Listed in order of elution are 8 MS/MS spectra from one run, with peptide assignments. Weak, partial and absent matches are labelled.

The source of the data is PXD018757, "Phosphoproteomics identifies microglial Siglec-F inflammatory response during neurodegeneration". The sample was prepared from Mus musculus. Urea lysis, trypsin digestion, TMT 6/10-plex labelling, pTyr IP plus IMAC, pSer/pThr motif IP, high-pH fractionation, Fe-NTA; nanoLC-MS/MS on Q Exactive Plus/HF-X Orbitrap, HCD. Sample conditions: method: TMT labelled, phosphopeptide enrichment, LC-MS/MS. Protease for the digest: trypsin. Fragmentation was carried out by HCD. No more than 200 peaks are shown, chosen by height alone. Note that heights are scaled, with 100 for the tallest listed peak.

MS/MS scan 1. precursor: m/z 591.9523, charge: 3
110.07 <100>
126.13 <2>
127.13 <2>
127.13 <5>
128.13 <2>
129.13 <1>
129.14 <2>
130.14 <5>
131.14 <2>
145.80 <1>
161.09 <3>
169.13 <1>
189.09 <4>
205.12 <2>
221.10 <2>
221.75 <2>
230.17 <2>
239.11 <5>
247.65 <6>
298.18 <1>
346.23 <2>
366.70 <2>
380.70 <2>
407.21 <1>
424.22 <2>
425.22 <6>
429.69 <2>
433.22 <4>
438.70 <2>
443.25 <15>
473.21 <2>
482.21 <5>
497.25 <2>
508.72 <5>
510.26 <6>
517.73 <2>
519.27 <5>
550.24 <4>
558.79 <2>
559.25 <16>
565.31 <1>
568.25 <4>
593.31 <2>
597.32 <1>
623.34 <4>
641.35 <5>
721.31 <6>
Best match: [TMT6plex]-GSS[Phospho]PTHSATPVHTSV
Estimated probability: 0.80
Alternatives: [TMT6plex]-GS[Phospho]SPTHSATPVHTSV, probability 0.15
Positional isomers that this scan does not fully resolve.
Fragment ions, taking the likeliest candidate: 205.12 = y2, 438.70 = b6(2+), 482.21 = b7(2+), 517.73 = b8(2+), 568.25 = b9(2+), 425.22 = y4-H2O, 443.25 = b3-H3PO4, 641.35 = b5-H3PO4, 721.31 = b5-H2O, 429.69 = b6-H2O(2+), 433.22 = b7-H3PO4(2+), 473.21 = b7-H2O(2+), 508.72 = b8-H2O(2+), 519.27 = b9-H3PO4(2+), 559.25 = b9-H2O(2+), 346.23 = a2, 161.09 = internal-TS-CO, 189.09 = internal-TS, 221.10 = internal-TH-H2O, 239.11 = internal-TH, 298.18 = internal-TPV, 110.07 = Imm-H, 230.17 = tag ion, 126.13 = reporter, 127.13 = reporter, 127.13 = reporter, 128.13 = reporter, 129.13 = reporter, 129.14 = reporter, 130.14 = reporter, 131.14 = reporter

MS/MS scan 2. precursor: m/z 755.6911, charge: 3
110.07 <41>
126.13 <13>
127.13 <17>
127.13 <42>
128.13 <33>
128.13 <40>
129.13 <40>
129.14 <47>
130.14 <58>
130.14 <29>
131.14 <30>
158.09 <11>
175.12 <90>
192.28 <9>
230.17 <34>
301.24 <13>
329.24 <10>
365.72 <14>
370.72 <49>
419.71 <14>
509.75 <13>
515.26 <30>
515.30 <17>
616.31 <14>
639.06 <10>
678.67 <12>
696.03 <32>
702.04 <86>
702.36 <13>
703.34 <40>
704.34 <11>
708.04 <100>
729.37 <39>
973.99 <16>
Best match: [TMT6plex]-VADRS[Phospho]PTEM[Oxidation]LHSTPAGDR
Estimated probability: 0.90
Fragment ions: 175.12 = y1, 515.26 = y5, 616.31 = y6, 703.34 = y7, 329.24 = b1, 515.30 = b3, 419.71 = b5(2+), 158.09 = y1-NH3, 370.72 = b5-H3PO4(2+), 509.75 = b7-H2O(2+), 301.24 = a1, 110.07 = Imm-H, 230.17 = tag ion, 126.13 = reporter, 127.13 = reporter, 127.13 = reporter, 128.13 = reporter, 128.13 = reporter, 129.13 = reporter, 129.14 = reporter, 130.14 = reporter, 130.14 = reporter, 131.14 = reporter, 704.34 = y7 13C

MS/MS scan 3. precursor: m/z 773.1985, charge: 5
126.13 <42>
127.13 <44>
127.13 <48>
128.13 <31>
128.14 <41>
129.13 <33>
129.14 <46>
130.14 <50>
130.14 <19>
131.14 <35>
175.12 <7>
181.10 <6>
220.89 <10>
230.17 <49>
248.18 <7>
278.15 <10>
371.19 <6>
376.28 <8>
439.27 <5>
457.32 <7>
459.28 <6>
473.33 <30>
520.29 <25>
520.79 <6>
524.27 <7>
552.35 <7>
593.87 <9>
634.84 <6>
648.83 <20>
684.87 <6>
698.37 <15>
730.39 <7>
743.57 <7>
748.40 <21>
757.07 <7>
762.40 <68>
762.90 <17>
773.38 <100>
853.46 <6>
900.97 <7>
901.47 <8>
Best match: [TMT6plex]-QEVREPAPC[Carbamidomethyl]VQPPTVEANAM[Oxidation]QTGDK[TMT6plex]T[Phospho]PK[TMT6plex]
Estimated probability: 0.80
Alternatives: [TMT6plex]-QEVREPAPC[Carbamidomethyl]VQPPTVEANAM[Oxidation]QT[Phospho]GDK[TMT6plex]TPK[TMT6plex], probability 0.05
Positional isomers that this scan does not fully resolve.
Fragment ions, taking the likeliest candidate: 376.28 = y1, 473.33 = y2, 520.29 = b7(2+), 648.83 = b9(2+), 698.37 = b10(2+), 762.40 = b11(2+), 457.32 = y4-H3PO4(2+), 593.87 = y7-H3PO4(2+), 900.97 = b14-H2O(2+), 459.28 = a2, 524.27 = internal-PPTVE, 230.17 = tag ion, 126.13 = reporter, 127.13 = reporter, 127.13 = reporter, 128.13 = reporter, 128.14 = reporter, 129.13 = reporter, 129.14 = reporter, 130.14 = reporter, 130.14 = reporter, 131.14 = reporter, 520.79 = b7(2+) 13C, 762.90 = b11(2+) 13C, 901.47 = b14-H2O(2+) 13C

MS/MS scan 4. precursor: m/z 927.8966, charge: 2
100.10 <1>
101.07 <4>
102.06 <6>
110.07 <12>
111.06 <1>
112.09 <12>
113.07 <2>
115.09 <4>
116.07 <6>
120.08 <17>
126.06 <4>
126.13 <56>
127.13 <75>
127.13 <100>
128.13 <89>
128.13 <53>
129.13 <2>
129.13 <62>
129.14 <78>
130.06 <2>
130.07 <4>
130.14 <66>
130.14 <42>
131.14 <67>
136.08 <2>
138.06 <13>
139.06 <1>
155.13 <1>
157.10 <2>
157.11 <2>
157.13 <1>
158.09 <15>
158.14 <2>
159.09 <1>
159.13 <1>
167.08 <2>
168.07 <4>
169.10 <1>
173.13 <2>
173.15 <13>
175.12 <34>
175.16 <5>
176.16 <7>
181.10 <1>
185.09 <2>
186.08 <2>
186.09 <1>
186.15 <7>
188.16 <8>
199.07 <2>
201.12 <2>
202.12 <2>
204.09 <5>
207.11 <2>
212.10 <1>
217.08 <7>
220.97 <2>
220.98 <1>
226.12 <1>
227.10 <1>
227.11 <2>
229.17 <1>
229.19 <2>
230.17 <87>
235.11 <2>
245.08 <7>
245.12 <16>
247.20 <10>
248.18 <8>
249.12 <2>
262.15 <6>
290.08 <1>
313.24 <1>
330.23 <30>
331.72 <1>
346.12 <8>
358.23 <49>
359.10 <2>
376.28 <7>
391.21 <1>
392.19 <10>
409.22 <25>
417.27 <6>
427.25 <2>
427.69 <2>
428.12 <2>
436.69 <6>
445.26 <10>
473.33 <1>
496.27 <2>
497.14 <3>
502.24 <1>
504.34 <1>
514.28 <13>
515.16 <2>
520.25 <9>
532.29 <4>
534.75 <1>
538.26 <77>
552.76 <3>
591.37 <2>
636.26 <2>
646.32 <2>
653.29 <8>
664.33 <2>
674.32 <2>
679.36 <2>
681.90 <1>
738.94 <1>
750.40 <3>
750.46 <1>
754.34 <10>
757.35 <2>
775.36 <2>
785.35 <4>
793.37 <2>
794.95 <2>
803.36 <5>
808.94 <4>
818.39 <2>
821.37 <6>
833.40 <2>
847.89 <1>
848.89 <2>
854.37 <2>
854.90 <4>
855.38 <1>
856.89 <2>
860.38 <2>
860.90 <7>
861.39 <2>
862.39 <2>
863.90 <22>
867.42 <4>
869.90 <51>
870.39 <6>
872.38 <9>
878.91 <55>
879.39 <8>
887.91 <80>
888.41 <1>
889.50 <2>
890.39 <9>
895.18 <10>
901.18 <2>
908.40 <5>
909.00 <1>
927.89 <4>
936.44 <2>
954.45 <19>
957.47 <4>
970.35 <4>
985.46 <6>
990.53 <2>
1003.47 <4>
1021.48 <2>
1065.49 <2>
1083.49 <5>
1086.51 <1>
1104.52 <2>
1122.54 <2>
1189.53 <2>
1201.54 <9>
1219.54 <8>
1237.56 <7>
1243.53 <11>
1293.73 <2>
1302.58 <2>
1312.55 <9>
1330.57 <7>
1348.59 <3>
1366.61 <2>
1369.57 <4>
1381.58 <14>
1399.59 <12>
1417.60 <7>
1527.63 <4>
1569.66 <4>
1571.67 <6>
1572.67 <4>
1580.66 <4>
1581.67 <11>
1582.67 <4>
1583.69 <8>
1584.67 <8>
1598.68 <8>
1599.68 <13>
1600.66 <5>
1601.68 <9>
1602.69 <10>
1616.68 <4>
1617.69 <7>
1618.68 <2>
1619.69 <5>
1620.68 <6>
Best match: [TMT6plex]-QSS[Phospho]C[Carbamidomethyl]ESITDEFSR
Estimated probability: 0.95
Fragment ions: 175.12 = y1, 262.15 = y2, 409.22 = y3, 538.26 = y4, 653.29 = y5, 754.34 = y6, 867.42 = y7, 954.45 = y8, 1083.49 = y9, 1243.53 = y10, 358.23 = b1, 445.26 = b2, 157.11 = y1-H2O, 158.09 = y1-NH3, 245.12 = y2-NH3, 391.21 = y3-H2O, 392.19 = y3-NH3, 520.25 = y4-H2O, 636.26 = y5-NH3, 936.44 = y8-H2O, 1065.49 = y9-H2O, 1312.55 = y11-H3PO4, 1399.59 = y12-H3PO4, 427.25 = b2-H2O, 514.28 = b3-H3PO4, 674.32 = b4-H3PO4, 803.36 = b5-H3PO4, 890.39 = b6-H3PO4, 970.35 = b6-H2O, 1003.47 = b7-H3PO4, 1104.52 = b8-H3PO4, 1219.54 = b9-H3PO4, 1348.59 = b10-H3PO4, 330.23 = a1, 417.27 = a2, 878.91 = prec-H3PO4(2+), 927.89 = prec(2+), 173.13 = internal-SI-CO, 199.07 = internal-ES-H2O, 201.12 = internal-SI, 207.11 = internal-FS-CO, 217.08 = internal-ES, 235.11 = internal-FS, 245.08 = internal-DE, 290.08 = internal-C[Carbamidomethyl]E, 346.12 = internal-TDE, 101.07 = Imm-Q, 102.06 = Imm-E, 112.09 = Imm-R-NH3, 120.08 = Imm-F, 230.17 = tag ion, 126.13 = reporter, 127.13 = reporter, 127.13 = reporter, 128.13 = reporter, 128.13 = reporter, 129.13 = reporter, 129.13 = reporter, 129.14 = reporter, 130.14 = reporter, 130.14 = reporter, 131.14 = reporter

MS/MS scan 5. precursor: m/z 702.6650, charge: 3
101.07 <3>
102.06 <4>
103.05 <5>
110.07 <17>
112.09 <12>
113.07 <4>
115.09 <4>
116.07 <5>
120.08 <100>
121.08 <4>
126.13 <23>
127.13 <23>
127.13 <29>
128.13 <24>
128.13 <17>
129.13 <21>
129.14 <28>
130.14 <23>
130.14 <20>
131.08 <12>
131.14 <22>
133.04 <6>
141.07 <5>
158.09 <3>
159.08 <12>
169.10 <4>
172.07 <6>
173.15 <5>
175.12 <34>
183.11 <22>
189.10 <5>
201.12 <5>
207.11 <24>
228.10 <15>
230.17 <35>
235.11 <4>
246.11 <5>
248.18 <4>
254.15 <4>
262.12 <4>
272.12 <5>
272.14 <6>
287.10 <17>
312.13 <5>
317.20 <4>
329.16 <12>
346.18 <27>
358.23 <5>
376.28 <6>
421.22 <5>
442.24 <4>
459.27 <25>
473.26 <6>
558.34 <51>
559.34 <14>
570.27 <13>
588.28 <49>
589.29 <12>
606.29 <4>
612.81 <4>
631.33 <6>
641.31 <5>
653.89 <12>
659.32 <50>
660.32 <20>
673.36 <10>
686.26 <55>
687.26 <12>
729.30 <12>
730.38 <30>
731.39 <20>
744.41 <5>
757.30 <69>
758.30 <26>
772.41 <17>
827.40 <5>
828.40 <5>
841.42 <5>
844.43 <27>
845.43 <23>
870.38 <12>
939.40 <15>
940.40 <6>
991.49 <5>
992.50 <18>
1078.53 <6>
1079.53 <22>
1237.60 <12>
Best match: [TMT6plex]-SS[Phospho]SDALSASFNGDVLGNR
Estimated probability: 0.55
Alternatives: [TMT6plex]-SSS[Phospho]DALSASFNGDVLGNR, probability 0.40
Positional isomers that this scan does not fully resolve.
Fragment ions, taking the likeliest candidate: 175.12 = y1, 346.18 = y3, 459.27 = y4, 558.34 = y5, 673.36 = y6, 730.38 = y7, 844.43 = y8, 991.49 = y9, 1078.53 = y10, 317.20 = b1, 686.26 = b4, 757.30 = b5, 870.38 = b6, 158.09 = y1-NH3, 272.14 = y2-NH3, 329.16 = y3-NH3, 442.24 = y4-NH3, 827.40 = y8-NH3, 473.26 = b3-H3PO4, 588.28 = b4-H3PO4, 659.32 = b5-H3PO4, 772.41 = b6-H3PO4, 939.40 = b7-H2O, 729.30 = a5, 131.08 = internal-SA-CO, 141.07 = internal-SA-H2O, 159.08 = internal-SA, 172.07 = internal-NG, 183.11 = internal-LS-H2O, 201.12 = internal-LS, 207.11 = internal-SF-CO, 228.10 = internal-SAS-H2O, 235.11 = internal-SF, 246.11 = internal-SAS, 262.12 = internal-FN, 272.12 = internal-GDV, 287.10 = internal-NGD, 112.09 = Imm-R-NH3, 120.08 = Imm-F, 230.17 = tag ion, 126.13 = reporter, 127.13 = reporter, 127.13 = reporter, 128.13 = reporter, 128.13 = reporter, 129.13 = reporter, 129.14 = reporter, 130.14 = reporter, 130.14 = reporter, 131.14 = reporter, 121.08 = Imm-F 13C, 559.34 = y5 13C, 589.29 = b4-H3PO4 13C, 660.32 = b5-H3PO4 13C, 687.26 = b4 13C, 731.39 = y7 13C, 758.30 = b5 13C, 845.43 = y8 13C, 940.40 = b7-H2O 13C

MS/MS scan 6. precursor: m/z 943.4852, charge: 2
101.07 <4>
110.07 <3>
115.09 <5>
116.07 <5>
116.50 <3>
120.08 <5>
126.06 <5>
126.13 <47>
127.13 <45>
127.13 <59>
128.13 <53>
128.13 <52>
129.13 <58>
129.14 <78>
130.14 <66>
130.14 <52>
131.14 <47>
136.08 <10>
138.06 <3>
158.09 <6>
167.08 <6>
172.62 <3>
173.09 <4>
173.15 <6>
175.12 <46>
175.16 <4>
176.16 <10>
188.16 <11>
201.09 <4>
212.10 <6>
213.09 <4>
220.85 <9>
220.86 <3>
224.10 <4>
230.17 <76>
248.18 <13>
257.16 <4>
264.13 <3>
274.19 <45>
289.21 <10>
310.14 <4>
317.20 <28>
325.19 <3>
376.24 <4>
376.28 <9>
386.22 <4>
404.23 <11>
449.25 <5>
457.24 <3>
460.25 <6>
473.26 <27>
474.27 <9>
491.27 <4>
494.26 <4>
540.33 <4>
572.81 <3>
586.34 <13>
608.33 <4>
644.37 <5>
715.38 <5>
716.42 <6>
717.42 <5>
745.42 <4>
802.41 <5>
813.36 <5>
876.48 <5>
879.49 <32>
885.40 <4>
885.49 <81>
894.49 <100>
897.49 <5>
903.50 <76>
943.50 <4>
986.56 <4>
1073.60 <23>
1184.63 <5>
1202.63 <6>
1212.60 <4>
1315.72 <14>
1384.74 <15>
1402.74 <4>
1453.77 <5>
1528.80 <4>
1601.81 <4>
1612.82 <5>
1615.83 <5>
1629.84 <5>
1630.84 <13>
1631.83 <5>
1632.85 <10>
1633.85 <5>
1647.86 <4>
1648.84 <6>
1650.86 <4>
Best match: [TMT6plex]-SSS[Phospho]LESLQTAVAEVR
Estimated probability: 0.98
Fragment ions: 175.12 = y1, 274.19 = y2, 474.27 = y4, 644.37 = y6, 745.42 = y7, 986.56 = y9, 1073.60 = y10, 1315.72 = y12, 317.20 = b1, 404.23 = b2, 813.36 = b5, 158.09 = y1-NH3, 257.16 = y2-NH3, 457.24 = y4-NH3, 1184.63 = y11-H2O, 1384.74 = y13-H3PO4, 386.22 = b2-H2O, 473.26 = b3-H3PO4, 586.34 = b4-H3PO4, 715.38 = b5-H3PO4, 802.41 = b6-H3PO4, 289.21 = a1, 376.24 = a2, 894.49 = prec-H3PO4(2+), 173.09 = internal-TA, 201.09 = internal-AE, 101.07 = Imm-Q, 230.17 = tag ion, 126.13 = reporter, 127.13 = reporter, 127.13 = reporter, 128.13 = reporter, 128.13 = reporter, 129.13 = reporter, 129.14 = reporter, 130.14 = reporter, 130.14 = reporter, 131.14 = reporter

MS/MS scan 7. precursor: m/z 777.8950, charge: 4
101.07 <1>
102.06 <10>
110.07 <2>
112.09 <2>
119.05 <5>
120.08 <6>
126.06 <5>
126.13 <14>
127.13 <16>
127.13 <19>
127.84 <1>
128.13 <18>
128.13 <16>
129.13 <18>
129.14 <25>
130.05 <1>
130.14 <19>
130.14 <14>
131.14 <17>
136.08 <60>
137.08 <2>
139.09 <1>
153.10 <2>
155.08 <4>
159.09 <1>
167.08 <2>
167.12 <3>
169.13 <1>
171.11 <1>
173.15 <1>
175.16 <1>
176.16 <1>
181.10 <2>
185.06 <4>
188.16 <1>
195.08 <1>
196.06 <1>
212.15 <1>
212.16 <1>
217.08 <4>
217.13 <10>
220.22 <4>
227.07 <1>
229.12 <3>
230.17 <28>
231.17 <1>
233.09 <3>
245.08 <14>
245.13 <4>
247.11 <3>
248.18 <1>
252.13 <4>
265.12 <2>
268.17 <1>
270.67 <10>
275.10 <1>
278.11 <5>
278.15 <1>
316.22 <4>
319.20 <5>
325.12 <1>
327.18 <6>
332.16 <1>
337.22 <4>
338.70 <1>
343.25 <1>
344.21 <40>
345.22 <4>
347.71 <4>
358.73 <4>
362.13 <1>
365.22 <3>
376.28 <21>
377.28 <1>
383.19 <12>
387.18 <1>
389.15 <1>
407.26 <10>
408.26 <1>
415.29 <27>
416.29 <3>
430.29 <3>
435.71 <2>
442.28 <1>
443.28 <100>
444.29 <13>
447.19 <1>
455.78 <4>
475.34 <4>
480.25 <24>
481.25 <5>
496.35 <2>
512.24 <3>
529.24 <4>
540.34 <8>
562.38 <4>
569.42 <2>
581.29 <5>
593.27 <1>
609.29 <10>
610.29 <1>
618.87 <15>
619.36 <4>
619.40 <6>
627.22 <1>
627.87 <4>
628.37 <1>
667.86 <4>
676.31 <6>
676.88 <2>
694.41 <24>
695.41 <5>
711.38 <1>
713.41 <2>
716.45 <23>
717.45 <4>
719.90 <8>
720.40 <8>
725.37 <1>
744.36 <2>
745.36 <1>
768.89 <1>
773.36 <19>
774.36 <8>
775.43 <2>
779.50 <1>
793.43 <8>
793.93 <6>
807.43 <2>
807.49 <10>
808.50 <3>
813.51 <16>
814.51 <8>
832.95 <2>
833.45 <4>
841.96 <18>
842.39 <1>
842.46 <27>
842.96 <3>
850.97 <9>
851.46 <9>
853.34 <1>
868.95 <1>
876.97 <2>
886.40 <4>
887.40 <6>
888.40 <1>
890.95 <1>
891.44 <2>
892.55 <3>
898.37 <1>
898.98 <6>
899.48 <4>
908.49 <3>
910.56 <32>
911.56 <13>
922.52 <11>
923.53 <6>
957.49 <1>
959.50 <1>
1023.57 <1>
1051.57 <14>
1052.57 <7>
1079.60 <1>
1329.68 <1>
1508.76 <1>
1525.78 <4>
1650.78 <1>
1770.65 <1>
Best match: [TMT6plex]-NVPPGLDEYNPFSDSRT[Phospho]PPPGSVK[TMT6plex]
Estimated probability: 0.75
Alternatives: [TMT6plex]-NVPPGLDEYNPFSDS[Phospho]RTPPPGSVK[TMT6plex], probability 0.15; [TMT6plex]-NVPPGLDEYNPFS[Phospho]DSRTPPPGSVK[TMT6plex], probability 0.05
Positional isomers that this scan does not fully resolve.
Fragment ions, taking the likeliest candidate: 376.28 = y1, 475.34 = y2, 562.38 = y3, 619.40 = y4, 716.45 = y5, 358.73 = y5(2+), 813.51 = y6, 407.26 = y6(2+), 910.56 = y7, 455.78 = y7(2+), 667.86 = y10(2+), 725.37 = y11(2+), 768.89 = y12(2+), 890.95 = y14(2+), 344.21 = b1, 443.28 = b2, 540.34 = b3, 694.41 = b5, 807.49 = b6, 922.52 = b7, 1051.57 = b8, 892.55 = y7-H2O, 618.87 = y10-H3PO4(2+), 719.90 = y12-H3PO4(2+), 793.43 = y13-H3PO4(2+), 841.96 = y14-H3PO4(2+), 898.98 = y15-H3PO4(2+), 316.22 = a1, 415.29 = a2, 779.50 = a6, 1023.57 = a8, 155.08 = internal-PG, 171.11 = internal-GL, 217.08 = internal-DE-CO, 217.13 = internal-PF-CO, 227.07 = internal-DE-H2O, 229.12 = internal-LD, 245.08 = internal-DE, 245.13 = internal-PF, 252.13 = internal-PPG, 268.17 = internal-PGL, 278.11 = internal-YN, 332.16 = internal-PFS, 365.22 = internal-PPGL, 383.19 = internal-PGLD, 447.19 = internal-PFSD, 480.25 = internal-PPGLD, 512.24 = internal-PGLDE, 609.29 = internal-PPGLDE, 102.06 = Imm-E, 112.09 = Imm-R-NH3, 120.08 = Imm-F, 136.08 = Imm-Y, 230.17 = tag ion, 126.13 = reporter, 127.13 = reporter, 127.13 = reporter, 128.13 = reporter, 128.13 = reporter, 129.13 = reporter, 129.14 = reporter, 130.14 = reporter, 130.14 = reporter, 131.14 = reporter, 137.08 = Imm-Y 13C, 231.17 = tag ion 13C, 345.22 = b1 13C, 377.28 = y1 13C, 416.29 = a2 13C, 444.29 = b2 13C, 481.25 = internal-PPGLD 13C, 610.29 = internal-PPGLDE 13C, 695.41 = b5 13C, 717.45 = y5 13C, 720.40 = y12-H3PO4(2+) 13C, 793.93 = y13-H3PO4(2+) 13C, 808.50 = b6 13C, 814.51 = y6 13C, 842.46 = y14-H3PO4(2+) 13C, 842.96 = y14-H3PO4(2+) 13C2, 891.44 = y14(2+) 13C, 899.48 = y15-H3PO4(2+) 13C, 911.56 = y7 13C, 923.53 = b7 13C, 1052.57 = b8 13C

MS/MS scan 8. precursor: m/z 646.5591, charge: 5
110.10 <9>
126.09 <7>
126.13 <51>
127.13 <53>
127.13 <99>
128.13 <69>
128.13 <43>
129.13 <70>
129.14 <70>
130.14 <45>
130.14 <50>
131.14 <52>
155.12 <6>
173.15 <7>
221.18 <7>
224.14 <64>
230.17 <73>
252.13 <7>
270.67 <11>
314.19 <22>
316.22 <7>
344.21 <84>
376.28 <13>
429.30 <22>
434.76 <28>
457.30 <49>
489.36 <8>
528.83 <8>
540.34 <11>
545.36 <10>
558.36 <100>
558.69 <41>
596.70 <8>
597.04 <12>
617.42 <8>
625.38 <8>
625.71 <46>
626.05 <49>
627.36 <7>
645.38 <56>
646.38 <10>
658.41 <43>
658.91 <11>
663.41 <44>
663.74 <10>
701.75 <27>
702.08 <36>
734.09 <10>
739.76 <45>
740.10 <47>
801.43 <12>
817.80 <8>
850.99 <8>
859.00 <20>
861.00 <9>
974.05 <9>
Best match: [TMT6plex]-NLTS[Phospho]SSLNDISDK[TMT6plex]PEK[TMT6plex]DQLK[TMT6plex]
Estimated probability: 0.50
Alternatives: [TMT6plex]-NLT[Phospho]SSSLNDISDK[TMT6plex]PEK[TMT6plex]DQLK[TMT6plex], probability 0.20; [TMT6plex]-NLTSS[Phospho]SLNDISDK[TMT6plex]PEK[TMT6plex]DQLK[TMT6plex], probability 0.15; [TMT6plex]-NLTSSS[Phospho]LNDISDK[TMT6plex]PEK[TMT6plex]DQLK[TMT6plex], probability 0.10
Positional isomers that this scan does not fully resolve.
Fragment ions, taking the likeliest candidate: 376.28 = y1, 489.36 = y2, 617.42 = y3, 545.36 = y5(2+), 658.41 = y7(2+), 558.36 = y8(3+), 596.70 = y9(3+), 625.71 = y10(3+), 663.41 = y11(3+), 701.75 = y12(3+), 739.76 = y13(3+), 344.21 = b1, 457.30 = b2, 540.34 = b3-H2O, 627.36 = b4-H3PO4, 801.43 = b6-H3PO4, 316.22 = a1, 429.30 = a2, 230.17 = tag ion, 126.13 = reporter, 127.13 = reporter, 127.13 = reporter, 128.13 = reporter, 128.13 = reporter, 129.13 = reporter, 129.14 = reporter, 130.14 = reporter, 130.14 = reporter, 131.14 = reporter, 558.69 = y8(3+) 13C, 597.04 = y9(3+) 13C, 626.05 = y10(3+) 13C, 658.91 = y7(2+) 13C, 663.74 = y11(3+) 13C, 702.08 = y12(3+) 13C, 740.10 = y13(3+) 13C